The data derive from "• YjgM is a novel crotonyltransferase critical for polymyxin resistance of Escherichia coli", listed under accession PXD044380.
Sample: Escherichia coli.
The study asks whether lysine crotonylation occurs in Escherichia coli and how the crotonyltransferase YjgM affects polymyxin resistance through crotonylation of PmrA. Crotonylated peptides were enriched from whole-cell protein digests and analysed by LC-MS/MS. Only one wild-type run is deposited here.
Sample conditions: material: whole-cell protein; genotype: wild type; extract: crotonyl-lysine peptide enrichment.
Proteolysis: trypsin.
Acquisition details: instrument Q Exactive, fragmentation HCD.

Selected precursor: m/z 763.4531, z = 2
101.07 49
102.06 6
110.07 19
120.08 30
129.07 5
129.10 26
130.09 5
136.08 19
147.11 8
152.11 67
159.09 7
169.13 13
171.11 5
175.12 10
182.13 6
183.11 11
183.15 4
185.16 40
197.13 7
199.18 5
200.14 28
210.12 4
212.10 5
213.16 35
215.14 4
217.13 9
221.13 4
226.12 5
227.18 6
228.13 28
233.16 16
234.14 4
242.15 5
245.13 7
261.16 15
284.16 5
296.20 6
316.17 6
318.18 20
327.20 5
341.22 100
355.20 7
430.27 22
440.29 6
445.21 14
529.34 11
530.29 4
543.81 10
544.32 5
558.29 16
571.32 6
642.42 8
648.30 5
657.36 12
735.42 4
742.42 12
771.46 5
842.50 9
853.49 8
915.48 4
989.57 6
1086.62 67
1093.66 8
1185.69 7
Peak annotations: y1 +K 147.11, y2 +S 234.14, y3 +K[Crotonyl] 430.27, y4 +V 529.34, y5 +L 642.42, y6 +E 771.46, y7 +A 842.50, y8 +F 989.57, y9 +P 1086.62, y9²⁺ 543.81, y10 +V 1185.69, b2 +IV 213.16, b3 +Q 341.22, b4 +V 440.29, y1-H2O 129.10, y1-NH3 130.09, a2 185.16, int. VP-CO 169.13, int. VP 197.13, int. VQ-CO 200.14, int. PF-CO 217.13, int. VQ 228.13, int. PF 245.13, int. K[Crotonyl]S 284.16, int. VK[Crotonyl] 296.20, int. PFA 316.17, int. VQV 327.20, int. PFAE 445.21, int. PFAEL 558.29, int. PFAELV 657.36, imm. Q 101.07, imm. E 102.06, imm. F 120.08
Peptide call: IVQVPFAELVK[Crotonyl]SK
Assignment confidence: 99%
Theoretical neutral mass: 1524.8916 Da
Explained intensity: 67%
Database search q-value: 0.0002
Stretches of unproven order: I1-V2